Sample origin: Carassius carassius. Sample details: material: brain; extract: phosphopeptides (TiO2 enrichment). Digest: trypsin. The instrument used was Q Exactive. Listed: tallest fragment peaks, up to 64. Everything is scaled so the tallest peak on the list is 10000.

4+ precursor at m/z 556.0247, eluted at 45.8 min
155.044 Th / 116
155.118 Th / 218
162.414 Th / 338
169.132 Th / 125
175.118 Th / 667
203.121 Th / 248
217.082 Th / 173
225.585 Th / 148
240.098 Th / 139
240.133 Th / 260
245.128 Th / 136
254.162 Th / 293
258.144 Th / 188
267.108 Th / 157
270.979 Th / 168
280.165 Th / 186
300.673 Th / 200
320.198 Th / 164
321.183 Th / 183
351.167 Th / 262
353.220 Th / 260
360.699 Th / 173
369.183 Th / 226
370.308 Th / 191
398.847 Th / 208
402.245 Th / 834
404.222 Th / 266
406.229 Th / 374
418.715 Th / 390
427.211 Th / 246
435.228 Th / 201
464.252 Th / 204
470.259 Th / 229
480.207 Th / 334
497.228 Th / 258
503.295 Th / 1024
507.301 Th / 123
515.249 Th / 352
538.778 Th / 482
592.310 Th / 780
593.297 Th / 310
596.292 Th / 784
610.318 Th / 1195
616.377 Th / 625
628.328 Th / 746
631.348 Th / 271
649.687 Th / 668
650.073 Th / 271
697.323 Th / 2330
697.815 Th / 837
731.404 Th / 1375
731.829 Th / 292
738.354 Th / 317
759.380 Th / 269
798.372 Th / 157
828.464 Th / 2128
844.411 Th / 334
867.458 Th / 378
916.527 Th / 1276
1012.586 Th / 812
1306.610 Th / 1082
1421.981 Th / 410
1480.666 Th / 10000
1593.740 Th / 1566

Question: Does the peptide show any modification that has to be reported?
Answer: Yes, this peptide has carbamidomethylation on C11.

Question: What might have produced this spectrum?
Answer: EKEQILSSDDC[Carbamidomethyl]GKDLTGAVR
Match probability: 99%

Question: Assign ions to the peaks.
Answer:
y1	175.118
b2-H2O	240.133
b2	258.144
y4	402.245
y5	503.295
b4	515.249
y10²⁺	538.778
y11²⁺	596.292
b5-H2O	610.318
y6	616.377
b5	628.328
y13²⁺	697.323
y7	731.404
y14-H2O²⁺	731.829
y9	916.527
y12	1306.610
y14	1480.666
y15	1593.740

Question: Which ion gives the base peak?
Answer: The ion observed at m/z 1480.666 is y14. It represents the last 14 residues (SSDDCGKDLTGAVR), charge 1+.

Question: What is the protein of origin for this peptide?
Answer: Spectrin beta chain (LOC113110710, A0A6P6QAS1, Carassius auratus), residues 656 to 675 (shared; other genes: 1).